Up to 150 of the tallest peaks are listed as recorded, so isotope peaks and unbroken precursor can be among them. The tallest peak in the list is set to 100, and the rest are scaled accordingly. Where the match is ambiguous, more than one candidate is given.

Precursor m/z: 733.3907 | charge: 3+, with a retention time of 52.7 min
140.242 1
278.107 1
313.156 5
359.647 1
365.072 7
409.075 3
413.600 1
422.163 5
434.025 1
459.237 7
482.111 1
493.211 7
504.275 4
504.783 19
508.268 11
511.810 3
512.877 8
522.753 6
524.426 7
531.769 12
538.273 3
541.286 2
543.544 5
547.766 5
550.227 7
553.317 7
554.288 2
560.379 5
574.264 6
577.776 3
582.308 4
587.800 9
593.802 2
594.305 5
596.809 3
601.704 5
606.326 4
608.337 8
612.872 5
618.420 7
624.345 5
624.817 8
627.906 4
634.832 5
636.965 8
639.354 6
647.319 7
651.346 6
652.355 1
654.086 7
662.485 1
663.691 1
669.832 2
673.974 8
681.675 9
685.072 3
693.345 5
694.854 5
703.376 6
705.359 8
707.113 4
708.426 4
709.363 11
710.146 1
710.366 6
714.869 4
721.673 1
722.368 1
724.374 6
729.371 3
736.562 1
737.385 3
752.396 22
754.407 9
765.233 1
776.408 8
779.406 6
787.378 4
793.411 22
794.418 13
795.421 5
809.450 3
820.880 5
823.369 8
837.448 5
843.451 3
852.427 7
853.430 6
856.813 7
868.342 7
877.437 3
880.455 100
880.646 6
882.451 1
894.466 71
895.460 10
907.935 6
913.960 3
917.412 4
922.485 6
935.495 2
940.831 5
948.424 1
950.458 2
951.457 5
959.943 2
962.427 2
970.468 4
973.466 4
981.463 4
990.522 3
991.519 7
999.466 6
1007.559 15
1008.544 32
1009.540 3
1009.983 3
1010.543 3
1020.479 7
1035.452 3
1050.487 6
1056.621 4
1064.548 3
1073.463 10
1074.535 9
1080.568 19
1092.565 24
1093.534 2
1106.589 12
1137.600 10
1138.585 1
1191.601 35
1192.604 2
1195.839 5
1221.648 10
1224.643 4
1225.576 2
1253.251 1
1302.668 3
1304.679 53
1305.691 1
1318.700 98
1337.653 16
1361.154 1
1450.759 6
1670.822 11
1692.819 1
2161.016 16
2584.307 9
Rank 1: TPRAPTQQPDVLTGQNFSLK (prob. 99%)
Precursor mass error: +0.5 ppm
Matched intensity: 48%
Backbone bonds with an ion: 10 of 19
Precursor neutral mass: 2197.150 Da
Cleavage: one end was not made by the enzyme
Residues whose order the peaks leave open: T1-R3, A4-T6, G14-Q15, N16-K20
Explained peaks:
- y5, 608.337
- y7 +GQ, 793.411
- y8 +T, 894.466
- y9 +L, 1007.559
- y9++, 504.275
- y11 +DV, 1221.648
- y12 +P, 1318.700
- y17++, 922.485
- b6, 624.345
- b7 +Q, 752.396
- b8 +Q, 880.455
- b10 +PD, 1092.565
- b11 +V, 1191.601
- b12 +L, 1304.679
- b13++ +T, 703.376
- y7-NH3, 776.408
- y8-NH3, 877.437
- y9-NH3, 990.522
- y12-NH3++, 651.346
- y13-H2O++, 714.869
- y14-NH3++, 779.406
- y17-NH3++, 913.960
- y18-H2O++, 991.519
- b6-H2O, 606.326
- b10-H2O, 1074.535
- b11-NH3++, 587.800
- b13-NH3++, 694.854
- a10, 1064.548
- y7 M+1, 794.418
- y7 M+2, 795.421
- b11 M+1, 1192.604
- b12 M+1, 1305.691

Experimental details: Protein digestion was performed with trypsin. Spectra from timsTOF Pro.